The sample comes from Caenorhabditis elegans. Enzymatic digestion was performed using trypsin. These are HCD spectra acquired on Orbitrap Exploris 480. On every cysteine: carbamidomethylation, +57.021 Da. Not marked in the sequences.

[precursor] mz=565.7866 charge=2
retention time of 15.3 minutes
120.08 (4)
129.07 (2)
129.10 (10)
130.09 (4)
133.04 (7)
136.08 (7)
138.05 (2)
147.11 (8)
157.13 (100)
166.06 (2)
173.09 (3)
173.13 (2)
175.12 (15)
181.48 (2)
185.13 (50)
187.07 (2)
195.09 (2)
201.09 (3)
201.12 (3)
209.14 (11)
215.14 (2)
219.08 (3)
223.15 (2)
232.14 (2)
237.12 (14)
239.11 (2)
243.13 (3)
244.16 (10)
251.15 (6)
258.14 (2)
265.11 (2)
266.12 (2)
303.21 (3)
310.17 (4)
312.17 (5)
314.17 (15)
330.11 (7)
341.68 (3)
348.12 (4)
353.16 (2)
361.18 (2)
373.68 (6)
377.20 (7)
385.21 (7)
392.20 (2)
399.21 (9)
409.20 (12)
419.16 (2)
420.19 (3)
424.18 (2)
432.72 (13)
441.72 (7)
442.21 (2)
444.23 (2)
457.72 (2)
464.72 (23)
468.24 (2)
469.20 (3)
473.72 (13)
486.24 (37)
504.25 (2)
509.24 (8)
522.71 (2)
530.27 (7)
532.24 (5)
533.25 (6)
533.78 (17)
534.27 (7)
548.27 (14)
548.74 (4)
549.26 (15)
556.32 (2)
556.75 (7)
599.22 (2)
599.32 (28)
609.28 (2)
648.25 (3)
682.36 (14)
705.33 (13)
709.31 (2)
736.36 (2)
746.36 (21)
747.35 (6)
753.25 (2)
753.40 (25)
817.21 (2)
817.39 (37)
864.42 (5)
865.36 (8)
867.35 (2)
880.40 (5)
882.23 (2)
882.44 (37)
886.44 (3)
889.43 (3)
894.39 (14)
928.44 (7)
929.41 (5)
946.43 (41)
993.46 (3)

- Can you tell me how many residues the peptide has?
  Residue count: 10.

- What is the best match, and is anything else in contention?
  AIEAM(+15.99)ISSHR
Posterior probability: 99%

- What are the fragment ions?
  157.13 → a_2+
173.09 → EA-CO internal
173.13 → IS-CO internal
175.12 → y_1+
185.13 → b_2+
201.09 → EA internal
201.12 → IS internal
215.14 → IE-CO internal
219.08 → AM(+15.99) internal
243.13 → IE internal
312.17 → y_2+
314.17 → b_3+
330.11 → EAM(+15.99)-H2O internal
341.68 → y_6-CH4SO++
348.12 → EAM(+15.99) internal
373.68 → y_6++
377.20 → y_7-CH4SO++
385.21 → b_4+
399.21 → y_3+
409.20 → y_7++
441.72 → y_8-CH4SO++
464.72 → y_8-H2O++
468.24 → b_5-CH4SO+
473.72 → y_8++
486.24 → y_4+
504.25 → a_5+
530.27 → y_9++
532.24 → b_5+
533.78 → precursor-CH4SO++
599.32 → y_5+
682.36 → y_6-CH4SO+
746.36 → y_6+
753.40 → y_7-CH4SO+
817.39 → y_7+
882.44 → y_8-CH4SO+
928.44 → y_8-H2O+
929.41 → y_8-NH3+
946.43 → y_8+